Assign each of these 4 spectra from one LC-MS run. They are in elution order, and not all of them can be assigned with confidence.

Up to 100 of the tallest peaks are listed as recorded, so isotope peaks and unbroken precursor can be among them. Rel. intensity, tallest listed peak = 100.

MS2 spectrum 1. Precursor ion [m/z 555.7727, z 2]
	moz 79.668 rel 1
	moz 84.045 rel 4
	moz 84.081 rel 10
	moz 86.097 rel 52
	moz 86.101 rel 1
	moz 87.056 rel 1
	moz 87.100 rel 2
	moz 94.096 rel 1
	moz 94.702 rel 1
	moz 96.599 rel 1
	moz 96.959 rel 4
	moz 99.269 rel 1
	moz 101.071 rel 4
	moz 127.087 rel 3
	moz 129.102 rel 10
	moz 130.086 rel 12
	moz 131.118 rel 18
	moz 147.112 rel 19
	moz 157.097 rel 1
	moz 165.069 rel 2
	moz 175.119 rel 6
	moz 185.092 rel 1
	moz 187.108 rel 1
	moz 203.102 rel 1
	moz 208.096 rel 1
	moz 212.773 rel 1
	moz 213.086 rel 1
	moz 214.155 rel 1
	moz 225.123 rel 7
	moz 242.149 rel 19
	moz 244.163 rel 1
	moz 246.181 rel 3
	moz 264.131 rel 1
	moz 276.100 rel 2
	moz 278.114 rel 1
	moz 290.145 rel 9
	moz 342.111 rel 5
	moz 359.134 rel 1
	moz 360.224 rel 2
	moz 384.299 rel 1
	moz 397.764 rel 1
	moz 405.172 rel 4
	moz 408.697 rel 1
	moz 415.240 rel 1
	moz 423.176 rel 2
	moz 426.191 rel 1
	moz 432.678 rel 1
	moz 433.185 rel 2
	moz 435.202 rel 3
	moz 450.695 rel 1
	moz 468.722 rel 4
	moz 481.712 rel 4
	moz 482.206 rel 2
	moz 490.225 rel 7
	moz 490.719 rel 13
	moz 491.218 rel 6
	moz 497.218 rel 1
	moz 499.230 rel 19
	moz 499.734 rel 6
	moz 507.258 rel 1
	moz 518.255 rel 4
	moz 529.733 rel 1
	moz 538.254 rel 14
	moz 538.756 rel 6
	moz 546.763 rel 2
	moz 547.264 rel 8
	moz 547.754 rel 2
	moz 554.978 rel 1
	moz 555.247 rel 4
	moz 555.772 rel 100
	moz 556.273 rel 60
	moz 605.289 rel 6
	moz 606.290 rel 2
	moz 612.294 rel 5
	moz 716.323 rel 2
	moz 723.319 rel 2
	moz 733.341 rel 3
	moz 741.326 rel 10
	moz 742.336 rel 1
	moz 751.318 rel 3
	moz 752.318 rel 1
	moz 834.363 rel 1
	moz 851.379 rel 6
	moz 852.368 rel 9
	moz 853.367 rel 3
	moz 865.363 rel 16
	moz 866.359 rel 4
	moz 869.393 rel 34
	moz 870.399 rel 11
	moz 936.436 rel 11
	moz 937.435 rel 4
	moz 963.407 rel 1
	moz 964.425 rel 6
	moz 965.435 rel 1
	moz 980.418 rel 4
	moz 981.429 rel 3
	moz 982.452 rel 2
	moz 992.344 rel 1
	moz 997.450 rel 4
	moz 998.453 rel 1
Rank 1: LQQETENVK + a sodium ion in place of a proton (+21.982 Da) (site open)
Reliability: strong, 90%
Source protein: Keratin, type II cuticular Hb2 (KRT82, Q9NSB4) | Protein positions: 346-354
Annotation:
y1: 147.112
y2: 246.181
y3: 360.224
y5: 612.294
y7: 869.393
y7^2: 435.202
y8: 997.450
y8^2: 499.230
b2: 242.149
b6: 751.318
b7: 865.363
b8: 964.425
y1-H2O: 129.102
y1-NH3: 130.086
y6-H2O: 723.319
y7-H2O: 851.379
y7-NH3: 852.368
y7-H2O^2: 426.191
y8-NH3: 980.418
y8-H2O^2: 490.225
y8-NH3^2: 490.719
b2-NH3: 225.123
a2: 214.155
a8: 936.436
p-H2O^2: 546.763
p-NH3^2: 547.264
p^2: 555.772
imm. E-H2O: 84.045
imm. K-NH3: 84.081
imm. L/I: 86.097
imm. N: 87.056
imm. Q: 101.071
imm. L/I isotope: 87.100
y8-NH3^2 isotope: 491.218
y8^2 isotope: 499.734
p^2 isotope: 556.273
b6 isotope: 752.318
y7-NH3 isotope: 853.367
b7 isotope: 866.359
y7 isotope: 870.399
a8 isotope: 937.435
b8 isotope: 965.435
y8-NH3 isotope: 981.429
y8 isotope: 998.453

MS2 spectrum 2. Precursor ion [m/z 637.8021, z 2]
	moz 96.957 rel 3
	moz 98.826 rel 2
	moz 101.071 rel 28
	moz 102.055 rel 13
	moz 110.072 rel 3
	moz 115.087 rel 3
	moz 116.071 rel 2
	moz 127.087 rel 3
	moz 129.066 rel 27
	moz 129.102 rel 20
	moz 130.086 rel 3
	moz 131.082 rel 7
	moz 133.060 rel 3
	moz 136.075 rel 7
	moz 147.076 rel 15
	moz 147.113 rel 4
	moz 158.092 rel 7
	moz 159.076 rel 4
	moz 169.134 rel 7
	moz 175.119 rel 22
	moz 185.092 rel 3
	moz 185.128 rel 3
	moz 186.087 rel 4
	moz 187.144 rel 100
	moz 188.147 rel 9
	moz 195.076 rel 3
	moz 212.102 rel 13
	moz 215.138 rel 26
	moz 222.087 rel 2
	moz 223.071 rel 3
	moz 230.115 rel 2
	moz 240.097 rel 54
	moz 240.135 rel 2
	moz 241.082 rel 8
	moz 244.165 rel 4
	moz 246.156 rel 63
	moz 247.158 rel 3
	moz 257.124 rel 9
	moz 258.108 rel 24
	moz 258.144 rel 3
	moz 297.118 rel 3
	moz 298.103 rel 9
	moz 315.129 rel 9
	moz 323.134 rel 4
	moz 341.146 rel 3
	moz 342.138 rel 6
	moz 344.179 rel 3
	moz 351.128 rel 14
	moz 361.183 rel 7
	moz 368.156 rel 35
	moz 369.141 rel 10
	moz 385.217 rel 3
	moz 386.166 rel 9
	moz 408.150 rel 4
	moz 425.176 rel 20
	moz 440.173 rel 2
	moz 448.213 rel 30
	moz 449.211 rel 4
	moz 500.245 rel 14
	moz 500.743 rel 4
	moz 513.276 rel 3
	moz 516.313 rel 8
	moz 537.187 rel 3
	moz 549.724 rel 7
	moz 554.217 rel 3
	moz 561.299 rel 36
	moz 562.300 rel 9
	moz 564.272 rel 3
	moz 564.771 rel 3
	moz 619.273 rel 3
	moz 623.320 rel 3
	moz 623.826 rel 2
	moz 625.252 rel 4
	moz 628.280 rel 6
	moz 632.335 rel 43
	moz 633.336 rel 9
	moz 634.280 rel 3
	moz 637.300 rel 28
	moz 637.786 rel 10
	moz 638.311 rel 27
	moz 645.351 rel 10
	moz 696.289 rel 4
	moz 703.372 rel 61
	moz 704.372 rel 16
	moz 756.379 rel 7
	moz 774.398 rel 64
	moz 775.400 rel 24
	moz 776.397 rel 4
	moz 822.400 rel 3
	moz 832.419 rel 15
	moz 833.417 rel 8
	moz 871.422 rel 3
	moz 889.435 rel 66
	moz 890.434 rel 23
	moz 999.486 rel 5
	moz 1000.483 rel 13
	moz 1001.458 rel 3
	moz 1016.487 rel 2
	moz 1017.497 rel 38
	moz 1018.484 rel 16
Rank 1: EQQGEAALSDAR
Reliability: very strong, 99%
Formula: C50H83N17O22 | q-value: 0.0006
Annotation:
y1: 175.119
y2: 246.156
y3: 361.183
y4: 448.213
y5: 561.299
y6: 632.335
y7: 703.372
y8: 832.419
y9: 889.435
y10: 1017.497
b2: 258.108
b3: 386.166
y1-NH3: 158.092
y9-H2O: 871.422
y10-H2O: 999.486
y10-H2O^2: 500.245
y11-H2O^2: 564.272
b2-H2O: 240.097
b2-NH3: 241.082
b3-H2O: 368.156
b3-NH3: 369.141
b4-H2O: 425.176
b5-H2O: 554.217
b6-H2O: 625.252
b7-H2O: 696.289
a1: 102.055
a2: 230.115
internal-AL: 185.128
internal-QG: 186.087
internal-QQ: 257.124
internal-QGE-H2O: 297.118
internal-QGE: 315.129
imm. Q: 101.071
y2 isotope: 247.158
y10-H2O^2 isotope: 500.743
y5 isotope: 562.300
y11-H2O^2 isotope: 564.771
y6 isotope: 633.336
y7 isotope: 704.372
y8 isotope: 833.417
y9 isotope: 890.434

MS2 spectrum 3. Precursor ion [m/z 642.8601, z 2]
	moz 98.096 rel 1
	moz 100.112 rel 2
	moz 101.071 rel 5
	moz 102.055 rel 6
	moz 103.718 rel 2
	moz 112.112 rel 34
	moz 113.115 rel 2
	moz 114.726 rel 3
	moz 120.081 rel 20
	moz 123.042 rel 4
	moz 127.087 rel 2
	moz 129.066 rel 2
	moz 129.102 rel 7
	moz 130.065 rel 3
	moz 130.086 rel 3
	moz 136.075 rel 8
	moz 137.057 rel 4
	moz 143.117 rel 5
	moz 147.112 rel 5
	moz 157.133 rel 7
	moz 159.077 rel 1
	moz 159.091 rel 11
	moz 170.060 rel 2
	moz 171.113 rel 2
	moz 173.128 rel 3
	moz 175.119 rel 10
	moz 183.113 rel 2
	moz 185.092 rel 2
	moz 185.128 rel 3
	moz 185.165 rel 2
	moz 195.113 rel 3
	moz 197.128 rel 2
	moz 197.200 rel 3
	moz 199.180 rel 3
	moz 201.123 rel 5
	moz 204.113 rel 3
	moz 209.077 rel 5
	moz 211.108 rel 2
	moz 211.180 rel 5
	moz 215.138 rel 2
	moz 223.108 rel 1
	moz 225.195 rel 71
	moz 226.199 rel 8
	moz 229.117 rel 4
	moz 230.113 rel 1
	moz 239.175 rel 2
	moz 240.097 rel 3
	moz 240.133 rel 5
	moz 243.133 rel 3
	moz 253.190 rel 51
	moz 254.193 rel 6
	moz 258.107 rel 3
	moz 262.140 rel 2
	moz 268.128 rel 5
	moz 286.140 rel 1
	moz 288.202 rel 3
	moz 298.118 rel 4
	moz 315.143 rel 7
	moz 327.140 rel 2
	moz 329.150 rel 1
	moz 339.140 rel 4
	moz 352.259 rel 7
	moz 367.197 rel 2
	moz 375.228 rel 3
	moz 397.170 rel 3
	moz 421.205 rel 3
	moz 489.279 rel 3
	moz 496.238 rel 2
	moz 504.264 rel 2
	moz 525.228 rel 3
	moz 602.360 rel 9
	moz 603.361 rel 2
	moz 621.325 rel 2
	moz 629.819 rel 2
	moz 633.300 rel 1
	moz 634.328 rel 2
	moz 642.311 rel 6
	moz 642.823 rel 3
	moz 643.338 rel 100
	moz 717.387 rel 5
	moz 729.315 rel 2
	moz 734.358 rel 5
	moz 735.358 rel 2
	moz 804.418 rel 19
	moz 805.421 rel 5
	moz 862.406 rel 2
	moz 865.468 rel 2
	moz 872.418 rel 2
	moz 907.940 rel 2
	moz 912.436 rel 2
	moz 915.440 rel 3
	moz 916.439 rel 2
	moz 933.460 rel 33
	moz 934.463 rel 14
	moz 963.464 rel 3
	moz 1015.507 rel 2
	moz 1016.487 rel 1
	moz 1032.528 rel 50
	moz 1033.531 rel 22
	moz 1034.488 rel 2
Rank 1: [Delta:H(2)C(2)]-LLVESDINSIR
Reliability: moderate, 80%
Annotation:
y1: 175.119
y2: 288.202
y4: 489.279
y5: 602.360
y6: 717.387
y7: 804.418
y8: 933.460
y9: 1032.528
b2: 253.190
b3: 352.259
y9-NH3: 1015.507
a1: 112.112
a2: 225.195
internal-SI-CO: 173.128
internal-SI-H2O: 183.113
internal-SI: 201.123
internal-VE-H2O: 211.108
internal-VE: 229.117
imm. E: 102.055
a1 isotope: 113.115
a2 isotope: 226.199
b2 isotope: 254.193
y5 isotope: 603.361
y7 isotope: 805.421
y8 isotope: 934.463
y9 isotope: 1033.531

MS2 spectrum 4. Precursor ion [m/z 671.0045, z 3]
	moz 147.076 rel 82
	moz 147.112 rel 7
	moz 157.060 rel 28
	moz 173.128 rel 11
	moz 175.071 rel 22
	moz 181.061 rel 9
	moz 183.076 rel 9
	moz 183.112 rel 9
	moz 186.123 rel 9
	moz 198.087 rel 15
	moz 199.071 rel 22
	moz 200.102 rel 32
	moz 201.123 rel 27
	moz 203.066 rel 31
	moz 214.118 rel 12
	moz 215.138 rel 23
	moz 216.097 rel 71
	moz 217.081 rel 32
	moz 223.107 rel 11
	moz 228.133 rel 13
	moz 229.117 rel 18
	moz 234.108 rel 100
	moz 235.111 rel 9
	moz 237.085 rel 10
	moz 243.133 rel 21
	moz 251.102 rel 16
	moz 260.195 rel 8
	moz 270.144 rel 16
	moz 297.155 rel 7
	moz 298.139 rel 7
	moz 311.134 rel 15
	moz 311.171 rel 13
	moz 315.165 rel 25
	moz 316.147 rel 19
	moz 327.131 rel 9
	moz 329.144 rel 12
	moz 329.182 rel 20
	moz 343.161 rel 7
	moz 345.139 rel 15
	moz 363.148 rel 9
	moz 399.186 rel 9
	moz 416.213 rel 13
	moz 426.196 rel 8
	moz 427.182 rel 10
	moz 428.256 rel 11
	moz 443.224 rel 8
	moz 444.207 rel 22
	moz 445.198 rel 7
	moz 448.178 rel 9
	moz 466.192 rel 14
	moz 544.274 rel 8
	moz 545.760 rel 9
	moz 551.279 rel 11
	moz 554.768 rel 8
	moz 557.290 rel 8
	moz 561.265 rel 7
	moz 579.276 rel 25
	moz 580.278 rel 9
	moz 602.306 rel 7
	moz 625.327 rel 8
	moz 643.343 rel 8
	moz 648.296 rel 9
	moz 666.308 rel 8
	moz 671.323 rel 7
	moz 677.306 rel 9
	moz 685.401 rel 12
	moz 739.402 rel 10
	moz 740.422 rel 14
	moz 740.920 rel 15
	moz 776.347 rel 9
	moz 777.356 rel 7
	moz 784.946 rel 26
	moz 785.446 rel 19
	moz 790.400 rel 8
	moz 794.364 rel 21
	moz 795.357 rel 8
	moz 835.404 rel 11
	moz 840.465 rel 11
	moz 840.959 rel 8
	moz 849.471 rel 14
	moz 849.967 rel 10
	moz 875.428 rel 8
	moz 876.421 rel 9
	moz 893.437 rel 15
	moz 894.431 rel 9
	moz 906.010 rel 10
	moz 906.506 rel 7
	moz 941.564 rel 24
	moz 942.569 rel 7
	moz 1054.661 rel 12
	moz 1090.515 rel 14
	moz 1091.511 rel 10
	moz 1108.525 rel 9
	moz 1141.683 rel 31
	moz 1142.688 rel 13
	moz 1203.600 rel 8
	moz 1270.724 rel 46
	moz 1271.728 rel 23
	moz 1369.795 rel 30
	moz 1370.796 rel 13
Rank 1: YSSQLSQVQSLITNVESQ
Reliability: very strong, 99%
Formula: C85H139N23O33 | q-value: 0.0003
Annotation:
y1: 147.076
y2: 234.108
y3: 363.148
y6: 677.306
b2: 251.102
b4: 466.192
b5: 579.276
b6: 666.308
b7: 794.364
b8: 893.437
b10: 1108.525
y2-H2O: 216.097
y2-NH3: 217.081
y3-H2O: 345.139
y4-H2O: 444.207
b4-H2O: 448.178
b5-H2O: 561.265
b6-H2O: 648.296
b8-H2O: 875.428
b10-H2O: 1090.515
b11-H2O: 1203.600
a2: 223.107
a5: 551.279
internal-SQV-H2O: 297.155
internal-VES-H2O: 298.139
internal-SQL-H2O: 311.171
internal-SQV: 315.165
internal-VES: 316.147
internal-SQL: 329.182
internal-NVE: 343.161
internal-SSQL: 416.213
internal-SQVQ: 443.224
y2 isotope: 235.111
b5 isotope: 580.278
b10-H2O isotope: 1091.511

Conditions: Organism of origin: Homo sapiens. Hair shafts from four body sites of subjects were analysed by label-free shotgun proteomics to test whether protein profiles and genetically variant peptides depend on anatomic site. The aim is forensic identification of individuals and of the site of origin of hair. Hair shafts were rinsed and heated overnight in sodium dodecanoate buffer with dithioerythritol, alkylated with iodoacetamide, and detergent was removed by ethyl acetate extraction; trypsin digestion; nanoLC-MS/MS on a Q Exactive Orbitrap. The protease here was trypsin. Fragmentation was carried out by HCD, with Q Exactive as the instrument.